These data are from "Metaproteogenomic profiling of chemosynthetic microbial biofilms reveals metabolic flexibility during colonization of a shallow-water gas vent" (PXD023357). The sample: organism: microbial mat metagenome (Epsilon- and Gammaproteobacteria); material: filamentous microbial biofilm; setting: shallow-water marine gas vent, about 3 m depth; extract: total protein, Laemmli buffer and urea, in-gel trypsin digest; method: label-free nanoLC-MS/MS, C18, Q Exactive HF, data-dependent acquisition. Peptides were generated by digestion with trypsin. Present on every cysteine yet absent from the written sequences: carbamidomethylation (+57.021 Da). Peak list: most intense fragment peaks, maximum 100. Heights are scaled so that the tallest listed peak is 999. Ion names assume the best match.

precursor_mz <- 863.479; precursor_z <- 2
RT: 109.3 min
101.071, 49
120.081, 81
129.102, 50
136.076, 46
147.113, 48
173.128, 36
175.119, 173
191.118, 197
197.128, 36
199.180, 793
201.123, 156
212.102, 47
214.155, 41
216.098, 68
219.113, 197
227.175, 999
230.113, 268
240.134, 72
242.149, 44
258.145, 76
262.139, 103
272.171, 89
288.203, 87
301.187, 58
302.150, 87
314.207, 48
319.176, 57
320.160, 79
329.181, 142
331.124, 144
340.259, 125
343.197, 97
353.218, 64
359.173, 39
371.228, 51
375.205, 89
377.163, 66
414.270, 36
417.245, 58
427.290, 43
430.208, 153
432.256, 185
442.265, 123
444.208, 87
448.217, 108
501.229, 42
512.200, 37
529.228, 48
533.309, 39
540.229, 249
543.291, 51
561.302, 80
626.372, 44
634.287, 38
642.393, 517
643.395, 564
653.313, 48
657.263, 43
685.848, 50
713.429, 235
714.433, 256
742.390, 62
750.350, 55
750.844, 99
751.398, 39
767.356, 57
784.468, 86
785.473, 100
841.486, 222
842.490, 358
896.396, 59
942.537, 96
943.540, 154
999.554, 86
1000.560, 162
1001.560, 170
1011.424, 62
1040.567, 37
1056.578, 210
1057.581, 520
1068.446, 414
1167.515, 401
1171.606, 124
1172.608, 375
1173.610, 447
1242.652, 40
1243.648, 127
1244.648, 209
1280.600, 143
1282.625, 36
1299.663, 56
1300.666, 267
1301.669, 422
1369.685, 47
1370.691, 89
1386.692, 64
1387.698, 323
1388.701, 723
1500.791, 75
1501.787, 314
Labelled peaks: 227.175 -> b2+; 199.180 -> a2+; 642.393 -> y6+; 230.113 -> internal TGA; 713.429 -> y7+; 841.486 -> y9+; 1056.578 -> y12+; 432.256 -> y4+; 175.119 -> y1+; 331.124 -> internal SGAD; 329.181 -> internal ISGA; 340.259 -> b3+; 1171.606 -> y13+; 942.537 -> y10+; 288.203 -> y2+; 999.554 -> y11+; 784.468 -> y8+; 258.145 -> internal ISG; 240.134 -> internal AAP; 216.098 -> internal SGA; 353.218 -> internal AAPI; 1386.692 -> y16+; 1299.663 -> y15+; 371.228 -> internal IISG; 314.207 -> internal IIS; 212.102 -> internal TGA-H2O; 427.290 -> b4+; 1242.652 -> y14+; 1282.625 -> y15-NH3+
Best candidate: IIISGADGGTGAAPIGSIR
Confidence: 0.99
Chemical formula: C74H128N22O25
Monoisotopic mass: 1724.9421 Da
Share of listed intensity explained: 34%
Bond coverage: 15 of 18
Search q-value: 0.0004
Precursor neutral mass: 1724.943 Da
Order not shown by the fragments: P14-I15, G16-S17